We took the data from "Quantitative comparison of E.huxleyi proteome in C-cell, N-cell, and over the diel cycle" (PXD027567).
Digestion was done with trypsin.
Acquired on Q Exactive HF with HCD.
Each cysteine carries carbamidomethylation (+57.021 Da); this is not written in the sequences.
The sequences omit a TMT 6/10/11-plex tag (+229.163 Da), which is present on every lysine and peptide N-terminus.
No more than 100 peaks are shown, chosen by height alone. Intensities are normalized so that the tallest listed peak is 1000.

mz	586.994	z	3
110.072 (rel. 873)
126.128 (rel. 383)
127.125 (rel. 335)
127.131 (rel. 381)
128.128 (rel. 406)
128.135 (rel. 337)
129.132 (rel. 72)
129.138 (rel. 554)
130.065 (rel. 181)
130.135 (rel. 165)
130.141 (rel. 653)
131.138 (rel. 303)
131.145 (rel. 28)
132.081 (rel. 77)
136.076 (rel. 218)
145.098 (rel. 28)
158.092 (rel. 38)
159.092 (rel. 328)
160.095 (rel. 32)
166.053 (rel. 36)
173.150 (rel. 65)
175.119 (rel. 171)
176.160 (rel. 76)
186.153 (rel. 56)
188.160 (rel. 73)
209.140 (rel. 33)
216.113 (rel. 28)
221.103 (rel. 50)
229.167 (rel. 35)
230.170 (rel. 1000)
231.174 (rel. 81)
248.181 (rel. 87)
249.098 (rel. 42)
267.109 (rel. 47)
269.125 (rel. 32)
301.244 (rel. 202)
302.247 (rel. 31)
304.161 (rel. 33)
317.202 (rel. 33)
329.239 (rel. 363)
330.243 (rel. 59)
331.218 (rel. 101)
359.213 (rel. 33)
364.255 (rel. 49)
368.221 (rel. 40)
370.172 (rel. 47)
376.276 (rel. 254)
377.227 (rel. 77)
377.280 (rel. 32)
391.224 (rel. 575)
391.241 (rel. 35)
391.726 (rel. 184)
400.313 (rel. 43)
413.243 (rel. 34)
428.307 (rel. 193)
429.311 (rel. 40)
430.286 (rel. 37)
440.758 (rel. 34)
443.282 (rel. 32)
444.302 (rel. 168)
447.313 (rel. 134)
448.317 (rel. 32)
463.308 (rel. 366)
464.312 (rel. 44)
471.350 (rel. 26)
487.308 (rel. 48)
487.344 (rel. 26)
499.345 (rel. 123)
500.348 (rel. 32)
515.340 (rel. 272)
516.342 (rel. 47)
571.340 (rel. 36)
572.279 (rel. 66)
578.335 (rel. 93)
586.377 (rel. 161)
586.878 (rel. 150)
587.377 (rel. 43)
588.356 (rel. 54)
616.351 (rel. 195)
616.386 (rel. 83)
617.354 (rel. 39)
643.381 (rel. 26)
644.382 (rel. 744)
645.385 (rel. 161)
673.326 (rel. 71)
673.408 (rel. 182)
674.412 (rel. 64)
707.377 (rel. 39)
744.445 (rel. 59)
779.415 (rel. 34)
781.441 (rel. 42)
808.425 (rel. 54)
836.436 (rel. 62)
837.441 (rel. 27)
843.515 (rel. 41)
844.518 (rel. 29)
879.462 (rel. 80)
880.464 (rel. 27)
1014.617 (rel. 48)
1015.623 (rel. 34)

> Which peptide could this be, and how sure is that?
TLAEHVATEDSK
Confidence: confident, 99%
Alternative assignments: none close

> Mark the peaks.
230.170 -> whole tag; 110.072 -> immonium H; 644.382 -> b4; 130.141 -> reporter; 391.224 -> b5 2+; 129.138 -> reporter; 128.128 -> reporter; 126.128 -> reporter; 127.131 -> reporter; 463.308 -> y2; 128.135 -> reporter; 127.125 -> reporter; 131.138 -> reporter; 515.340 -> b3; 376.276 -> y1; 391.726 -> b5 2+ M+1; 444.302 -> b2; 130.135 -> reporter; 645.385 -> b4 M+1; 331.218 -> b1; 578.335 -> y3; 616.386 -> a4; 231.174 -> whole tag M+1; 879.462 -> y6; 129.132 -> reporter; 808.425 -> y5; 516.342 -> b3 M+1; 267.109 -> internal EH; 464.312 -> y2 M+1; 249.098 -> internal EH-H2O; 781.441 -> b5; 707.377 -> y4; 440.758 -> b6 2+; 377.280 -> y1 M+1; 131.145 -> reporter; 880.464 -> y6 M+1; 487.344 -> a3